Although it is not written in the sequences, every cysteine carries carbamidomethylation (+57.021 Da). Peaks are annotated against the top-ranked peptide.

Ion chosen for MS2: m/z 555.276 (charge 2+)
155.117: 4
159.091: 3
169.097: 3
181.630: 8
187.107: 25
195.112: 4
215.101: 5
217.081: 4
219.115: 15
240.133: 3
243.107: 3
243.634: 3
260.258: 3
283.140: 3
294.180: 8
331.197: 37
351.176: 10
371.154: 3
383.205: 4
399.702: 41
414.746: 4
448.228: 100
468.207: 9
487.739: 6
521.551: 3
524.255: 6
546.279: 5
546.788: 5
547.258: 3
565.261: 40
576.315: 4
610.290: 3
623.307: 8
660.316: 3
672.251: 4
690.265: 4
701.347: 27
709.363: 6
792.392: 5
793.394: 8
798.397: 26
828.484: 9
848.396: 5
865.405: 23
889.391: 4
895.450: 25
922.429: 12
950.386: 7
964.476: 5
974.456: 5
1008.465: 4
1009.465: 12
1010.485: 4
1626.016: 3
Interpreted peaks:
a2 187.107
int PP 195.112
b2 215.101
int VPP 294.180
y3 331.197
y7++ 351.176
int PSAD 371.154
y8++ 399.702
y9++ 448.228
int PPSAD 468.207
int PPPSAD 565.261
y7 701.347
y8 798.397
y9 895.450
Likeliest peptide: DVPPPSADPSK (prob. 0.75); else other (prob. 0.25)
Measured neutral mass: 1108.537 Da

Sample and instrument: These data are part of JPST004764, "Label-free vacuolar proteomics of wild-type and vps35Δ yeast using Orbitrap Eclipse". Organism of origin: Saccharomyces cerevisiae. The study asks which proteins, especially retromer cargoes, accumulate in the vacuole when the retromer subunit Vps35 is missing. Vacuoles were isolated from wild-type and vps35 deletion budding yeast grown to stationary phase and compared by label-free proteomics. Digestion protease: trypsin. Mass spectrometer Orbitrap Eclipse, fragmentation HCD.